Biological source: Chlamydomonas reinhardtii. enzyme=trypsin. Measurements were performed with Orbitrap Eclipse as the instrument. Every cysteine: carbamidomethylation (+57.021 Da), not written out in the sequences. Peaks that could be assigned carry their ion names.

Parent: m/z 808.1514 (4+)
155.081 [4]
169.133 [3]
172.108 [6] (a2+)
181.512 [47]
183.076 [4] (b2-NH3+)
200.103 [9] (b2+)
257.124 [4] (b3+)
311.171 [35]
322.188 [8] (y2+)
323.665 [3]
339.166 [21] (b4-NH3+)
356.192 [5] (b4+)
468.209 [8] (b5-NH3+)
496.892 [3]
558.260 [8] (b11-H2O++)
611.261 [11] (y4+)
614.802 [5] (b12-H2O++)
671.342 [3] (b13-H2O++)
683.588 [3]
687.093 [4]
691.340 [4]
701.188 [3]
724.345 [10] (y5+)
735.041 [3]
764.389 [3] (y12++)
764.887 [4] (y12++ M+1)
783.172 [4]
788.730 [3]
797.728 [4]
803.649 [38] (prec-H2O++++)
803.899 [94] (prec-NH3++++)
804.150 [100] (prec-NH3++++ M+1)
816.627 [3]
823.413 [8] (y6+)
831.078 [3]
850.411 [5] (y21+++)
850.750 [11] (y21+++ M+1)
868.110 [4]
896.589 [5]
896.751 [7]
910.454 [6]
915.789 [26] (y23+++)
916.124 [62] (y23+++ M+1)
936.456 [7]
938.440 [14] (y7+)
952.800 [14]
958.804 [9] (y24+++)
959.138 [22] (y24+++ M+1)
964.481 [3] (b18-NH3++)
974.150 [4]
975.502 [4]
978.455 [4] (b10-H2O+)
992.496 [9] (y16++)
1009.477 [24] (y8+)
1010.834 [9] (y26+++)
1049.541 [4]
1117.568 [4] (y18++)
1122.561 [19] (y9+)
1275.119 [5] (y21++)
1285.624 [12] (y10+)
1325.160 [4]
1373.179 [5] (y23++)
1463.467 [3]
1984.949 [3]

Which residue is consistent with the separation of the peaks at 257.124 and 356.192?
The residue matching the gap of 99.068 is valine (V), residue mass 99.068.

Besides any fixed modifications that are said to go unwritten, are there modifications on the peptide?
No modifications to list.

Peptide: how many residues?
Length: 28 residues.

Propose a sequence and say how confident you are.
1) QAGVEPVADEHILLDDNKYIADVLCEFR (0.99)

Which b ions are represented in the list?
b2, b3 and b4.

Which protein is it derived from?
Uncharacterized protein (CHLRE_06g278125v5, A0A2K3DNX1), residues 294 to 321 (shared; other genes: 1).

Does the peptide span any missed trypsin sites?
1 left uncut: after K18.